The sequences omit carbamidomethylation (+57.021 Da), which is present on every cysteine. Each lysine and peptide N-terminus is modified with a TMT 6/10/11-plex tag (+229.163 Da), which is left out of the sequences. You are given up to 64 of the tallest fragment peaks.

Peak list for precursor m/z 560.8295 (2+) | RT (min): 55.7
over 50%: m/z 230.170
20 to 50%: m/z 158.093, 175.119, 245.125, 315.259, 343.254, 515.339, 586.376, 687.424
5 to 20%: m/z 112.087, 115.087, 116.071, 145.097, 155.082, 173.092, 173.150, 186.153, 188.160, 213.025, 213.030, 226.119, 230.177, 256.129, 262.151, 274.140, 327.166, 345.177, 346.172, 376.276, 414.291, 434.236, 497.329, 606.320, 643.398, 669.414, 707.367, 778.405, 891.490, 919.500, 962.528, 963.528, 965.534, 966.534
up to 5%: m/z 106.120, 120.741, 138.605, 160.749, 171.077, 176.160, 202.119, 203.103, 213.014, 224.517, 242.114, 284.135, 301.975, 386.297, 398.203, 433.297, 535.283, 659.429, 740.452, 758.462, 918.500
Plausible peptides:
1) LATATATSR (99%)
PTMs: only the fixed ones
Molecular formula: C44[13C]4H86N13[15N]O16
Mass error: -0.6 ppm
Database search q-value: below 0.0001
Neutral mass: 1119.644 Da
Residues the ladder does not order: none
Peak assignments: 230.170 intact tag, 175.119 y1, 586.376 b4, 315.259 a1, 158.093 y1-NH3, 515.339 b3, 343.254 b1, 245.125 y2-NH3, 687.424 b5, 173.092 int. AT, 414.291 b2, 669.414 b5-H2O, 778.405 y8, 262.151 y2, 112.087 immonium R-NH3, 256.129 int. TAT-H2O, 346.172 y3-NH3, 155.082 int. AT-H2O, 345.177 int. ATAT, 145.097 int. AT-CO, 707.367 y7, 606.320 y6, 497.329 b3-H2O, 434.236 y4, 274.140 int. TAT, 758.462 b6, 535.283 y5, 659.429 a5, 740.452 b6-H2O, 386.297 a2

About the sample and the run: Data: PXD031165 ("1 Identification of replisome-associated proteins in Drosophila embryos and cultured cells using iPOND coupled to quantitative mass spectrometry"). This sample is of Drosophila melanogaster origin. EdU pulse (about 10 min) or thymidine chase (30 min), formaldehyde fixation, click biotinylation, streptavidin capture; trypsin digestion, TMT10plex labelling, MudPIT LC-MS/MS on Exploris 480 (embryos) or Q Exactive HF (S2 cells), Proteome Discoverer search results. Sample conditions: material: whole embryos; time: 3-5 h after egg laying (post-MZT); extract: iPOND streptavidin pull-down of EdU-labelled nascent chromatin; multiplexed conditions: EdU pulse and thymidine chase replicates. Proteolytic enzyme: trypsin. Fragmentation was done with HCD.